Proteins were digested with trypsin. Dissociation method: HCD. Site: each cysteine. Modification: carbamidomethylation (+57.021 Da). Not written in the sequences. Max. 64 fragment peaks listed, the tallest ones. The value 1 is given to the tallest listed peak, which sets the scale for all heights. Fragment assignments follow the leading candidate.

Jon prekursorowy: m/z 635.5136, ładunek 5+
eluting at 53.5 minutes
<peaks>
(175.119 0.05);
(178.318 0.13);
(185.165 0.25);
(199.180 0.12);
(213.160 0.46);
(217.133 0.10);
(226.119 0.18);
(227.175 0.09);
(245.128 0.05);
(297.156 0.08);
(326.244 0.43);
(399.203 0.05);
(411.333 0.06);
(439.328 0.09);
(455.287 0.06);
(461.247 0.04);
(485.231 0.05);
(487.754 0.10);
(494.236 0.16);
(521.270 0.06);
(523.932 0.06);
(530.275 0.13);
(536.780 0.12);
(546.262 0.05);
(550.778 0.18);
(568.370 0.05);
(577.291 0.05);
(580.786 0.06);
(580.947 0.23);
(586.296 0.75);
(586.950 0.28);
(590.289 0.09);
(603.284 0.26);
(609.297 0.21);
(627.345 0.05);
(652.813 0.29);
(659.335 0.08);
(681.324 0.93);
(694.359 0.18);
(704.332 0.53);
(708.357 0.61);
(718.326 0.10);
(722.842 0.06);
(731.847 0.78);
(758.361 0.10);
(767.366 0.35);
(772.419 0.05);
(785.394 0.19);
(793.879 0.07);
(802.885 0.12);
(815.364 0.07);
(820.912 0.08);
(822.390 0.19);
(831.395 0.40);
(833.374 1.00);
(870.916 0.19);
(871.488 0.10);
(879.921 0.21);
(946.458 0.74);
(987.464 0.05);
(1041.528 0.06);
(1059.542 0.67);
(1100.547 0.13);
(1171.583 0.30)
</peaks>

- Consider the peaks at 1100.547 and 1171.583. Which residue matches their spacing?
  Taking the difference yields 71.036, in agreement with alanine (A), residue mass 71.037.

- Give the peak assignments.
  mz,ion
175.119,y1
217.133,int(PF-CO)
226.119,int(PGA)
245.128,int(PF)
297.156,int(PGAA)
399.203,int(PFPG)
461.247,y5
485.231,b9-H2O²⁺
487.754,y9²⁺
494.236,b9²⁺
523.932,b15³⁺
550.778,b10²⁺
577.291,b11-H2O²⁺
580.786,y11²⁺
586.296,b11²⁺
586.950,y19³⁺
590.289,y6
609.297,y12²⁺
652.813,y13²⁺
681.324,y14²⁺
708.357,b13²⁺
718.326,b6
722.842,y15-H2O²⁺
731.847,y15²⁺
758.361,y16-H2O²⁺
767.366,y16²⁺
785.394,b15²⁺
793.879,y17-H2O²⁺
802.885,y17²⁺
820.912,b16²⁺
822.390,y18-H2O²⁺
831.395,y18²⁺
870.916,y19-H2O²⁺
879.921,y19²⁺
987.464,b9
1100.547,b10
1171.583,b11

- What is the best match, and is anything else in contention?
  VETHNHPTAIAPFPGAATGSGGEIRDEGATGR
Certainty: 99%
Probable second peptide in the scan: VLLIETGQQDR, charge 2, m/z 636.35; its peaks: b2 213.160, b3 326.244, b4 439.328, y4 546.262, b5 568.370, y5 603.284, y6 704.332, y7 833.374, y8 946.458, y9 1059.542